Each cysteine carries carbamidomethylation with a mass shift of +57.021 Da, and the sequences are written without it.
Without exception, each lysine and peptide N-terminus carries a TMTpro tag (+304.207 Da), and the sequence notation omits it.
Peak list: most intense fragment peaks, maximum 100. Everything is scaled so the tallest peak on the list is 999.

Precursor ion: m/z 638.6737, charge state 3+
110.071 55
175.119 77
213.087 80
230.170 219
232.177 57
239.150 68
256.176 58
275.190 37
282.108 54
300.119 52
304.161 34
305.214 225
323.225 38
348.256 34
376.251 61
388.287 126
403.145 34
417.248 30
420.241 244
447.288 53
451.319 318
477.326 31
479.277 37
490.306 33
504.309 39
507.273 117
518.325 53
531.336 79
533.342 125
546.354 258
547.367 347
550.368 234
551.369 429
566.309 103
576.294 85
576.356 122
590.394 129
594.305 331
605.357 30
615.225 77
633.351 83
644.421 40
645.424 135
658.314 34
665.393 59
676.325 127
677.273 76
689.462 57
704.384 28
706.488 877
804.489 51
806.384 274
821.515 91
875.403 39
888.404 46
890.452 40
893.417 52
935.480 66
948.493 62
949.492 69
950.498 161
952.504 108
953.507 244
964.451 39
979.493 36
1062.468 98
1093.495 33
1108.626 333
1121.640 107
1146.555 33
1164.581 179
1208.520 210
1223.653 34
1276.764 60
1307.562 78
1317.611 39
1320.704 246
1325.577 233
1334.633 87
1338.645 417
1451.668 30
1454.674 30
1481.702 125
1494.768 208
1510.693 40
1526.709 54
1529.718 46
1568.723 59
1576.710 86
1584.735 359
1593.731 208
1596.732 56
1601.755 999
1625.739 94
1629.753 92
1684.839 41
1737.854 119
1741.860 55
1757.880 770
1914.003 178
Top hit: DSSPDSAEDVRK
Match probability: 99%
Chemical formula: C67[13C]14H134N18[15N]4O30 | Theoretical neutral mass: 1912.9987 Da | Matched intensity: 34% | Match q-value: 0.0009 | Source protein: Alpha-2-HS-glycoprotein (AHSG, P12763) | Taxon: Bos taurus | Neutral mass: 1912.999 Da | Termini: one end was not made by the enzyme | Residues the ladder does not order: V10-R11
Fragment assignments: 706.488 = y3, 1108.626 = y7, 594.305 = b3, 451.319 = y1, 806.384 = b5, 1320.704 = y9, 420.241 = b1, 305.214 = cleaved tag, 1208.520 = b9, 1494.768 = y11, 1914.003 = precursor, 590.394 = y2-NH3, 507.273 = b2, 566.309 = a3, 821.515 = y4, 576.294 = b3-H2O, 615.225 = PDSAED internal, 689.462 = y3-NH3, 282.108 = SPD-H2O internal, 893.417 = b6, 300.119 = SPD internal, 804.489 = y4-NH3, 875.403 = b6-H2O, 964.451 = b7, 479.277 = a2, 403.145 = DSAE internal, 1223.653 = y8, 1093.495 = b8

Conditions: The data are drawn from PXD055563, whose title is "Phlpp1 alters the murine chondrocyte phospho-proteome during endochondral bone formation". The sample was obtained from Mus musculus. Digest: trypsin. Data were collected on Orbitrap Fusion Lumos.